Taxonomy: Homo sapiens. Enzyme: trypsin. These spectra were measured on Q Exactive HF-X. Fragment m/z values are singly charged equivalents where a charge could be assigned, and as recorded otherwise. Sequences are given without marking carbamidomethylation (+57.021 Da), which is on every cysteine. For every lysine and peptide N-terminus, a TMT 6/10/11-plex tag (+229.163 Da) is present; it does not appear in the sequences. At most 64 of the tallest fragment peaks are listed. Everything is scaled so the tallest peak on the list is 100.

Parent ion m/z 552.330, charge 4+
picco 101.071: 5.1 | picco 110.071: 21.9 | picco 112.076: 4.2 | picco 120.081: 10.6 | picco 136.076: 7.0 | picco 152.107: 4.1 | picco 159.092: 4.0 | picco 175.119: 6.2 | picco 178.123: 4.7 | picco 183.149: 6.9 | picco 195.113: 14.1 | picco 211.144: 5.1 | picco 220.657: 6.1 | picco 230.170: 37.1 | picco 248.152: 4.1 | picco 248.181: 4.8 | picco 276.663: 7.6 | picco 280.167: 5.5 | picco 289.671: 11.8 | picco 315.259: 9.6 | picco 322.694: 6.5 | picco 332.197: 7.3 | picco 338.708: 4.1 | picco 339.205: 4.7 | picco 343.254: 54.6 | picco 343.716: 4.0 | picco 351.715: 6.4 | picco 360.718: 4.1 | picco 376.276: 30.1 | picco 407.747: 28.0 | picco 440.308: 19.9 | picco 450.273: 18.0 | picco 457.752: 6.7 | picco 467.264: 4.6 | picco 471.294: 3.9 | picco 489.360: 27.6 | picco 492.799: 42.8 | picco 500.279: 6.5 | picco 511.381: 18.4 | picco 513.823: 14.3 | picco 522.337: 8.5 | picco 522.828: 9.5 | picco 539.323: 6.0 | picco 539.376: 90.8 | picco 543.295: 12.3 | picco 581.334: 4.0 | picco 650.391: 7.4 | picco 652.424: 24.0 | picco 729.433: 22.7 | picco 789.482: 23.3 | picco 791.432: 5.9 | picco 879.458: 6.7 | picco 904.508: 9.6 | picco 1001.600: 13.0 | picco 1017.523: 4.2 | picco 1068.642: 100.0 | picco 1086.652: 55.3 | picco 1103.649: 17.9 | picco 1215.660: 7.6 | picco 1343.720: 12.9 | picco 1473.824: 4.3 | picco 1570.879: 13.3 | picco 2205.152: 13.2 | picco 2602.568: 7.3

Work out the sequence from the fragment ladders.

Charge 4+ and m/z 552.330 put the neutral mass of the precursor at 2205.291 Da.

We read the y series from the C-terminus, starting from water plus a proton (19.018):
y1 376.276: +357.258 = K(+229.16)
y2 489.360: +113.084 = L/I
y3 652.424: +163.064 = Y
y4 789.482: +137.058 = H
y5 904.508: +115.026 = D
y(n) 1473.824: +569.316 = a gap, not read here
y(n) 1570.879: +97.055 = P
Last y ion to MH+: 635.42 = a gap, not read here

Beginning at a proton (1.007), read the b ions from the N-terminus:
b1 343.254: +342.247 = L/I with the terminal +229.16
b2 440.308: +97.054 = P
b3 539.376: +99.068 = V

The complement of y 1570.879 lies 97.05 from b 539.376: P

Together the steps give LPVPP(569.316 Da)DHYLK, with each open stretch written as its mass. L stands for leucine or isoleucine, which have the same mass.

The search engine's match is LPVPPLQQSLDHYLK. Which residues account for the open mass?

LQQSL weighs 569.317, for the gap of 569.316.
Total: 2205.293 Da calculated, 2205.291 Da from the precursor.

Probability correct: 0.99
Peak assignments: 101.071 imm Q, 110.071 imm H, 136.076 imm Y, 230.170 tag ion, 315.259 a1, 339.205 internal PLQ, 343.254 b1, 376.276 y1, 440.308 b2, 467.264 internal PLQQ, 489.360 y2, 511.381 a3, 539.376 b3, 652.424 y3, 789.482 y4, 904.508 y5, 1103.649 parent++, 1215.660 y8-NH3, 1343.720 y9-NH3, 1473.824 y10, 1570.879 y11